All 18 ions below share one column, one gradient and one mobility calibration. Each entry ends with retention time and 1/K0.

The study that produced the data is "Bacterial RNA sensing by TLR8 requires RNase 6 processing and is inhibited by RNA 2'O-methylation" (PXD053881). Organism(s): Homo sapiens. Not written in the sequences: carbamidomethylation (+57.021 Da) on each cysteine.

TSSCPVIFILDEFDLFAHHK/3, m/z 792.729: 93.7 min, 1/K0 0.971
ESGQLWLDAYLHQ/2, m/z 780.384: 80.3 min, 1/K0 1.010
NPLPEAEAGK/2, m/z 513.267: 10.0 min, 1/K0 0.832
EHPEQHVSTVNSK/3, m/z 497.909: 3.0 min, 1/K0 0.769
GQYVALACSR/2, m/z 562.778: 24.0 min, 1/K0 0.903
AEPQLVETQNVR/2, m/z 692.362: 28.7 min, 1/K0 0.968
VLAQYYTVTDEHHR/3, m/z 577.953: 25.0 min, 1/K0 0.829
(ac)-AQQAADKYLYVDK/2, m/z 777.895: 52.2 min, 1/K0 1.065
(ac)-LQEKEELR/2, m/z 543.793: 14.1 min, 1/K0 0.882
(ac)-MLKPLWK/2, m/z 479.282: 69.0 min, 1/K0 0.845
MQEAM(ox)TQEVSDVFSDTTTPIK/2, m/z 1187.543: 67.8 min, 1/K0 1.268
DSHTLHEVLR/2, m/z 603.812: 14.2 min, 1/K0 0.922
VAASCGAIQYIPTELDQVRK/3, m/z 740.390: 66.3 min, 1/K0 0.965
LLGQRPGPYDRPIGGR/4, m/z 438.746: 25.9 min, 1/K0 0.772
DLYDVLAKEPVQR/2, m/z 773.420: 62.7 min, 1/K0 1.042
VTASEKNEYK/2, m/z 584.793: 3.0 min, 1/K0 0.899
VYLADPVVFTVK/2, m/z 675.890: 73.9 min, 1/K0 0.958
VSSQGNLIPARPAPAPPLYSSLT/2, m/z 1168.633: 73.0 min, 1/K0 1.254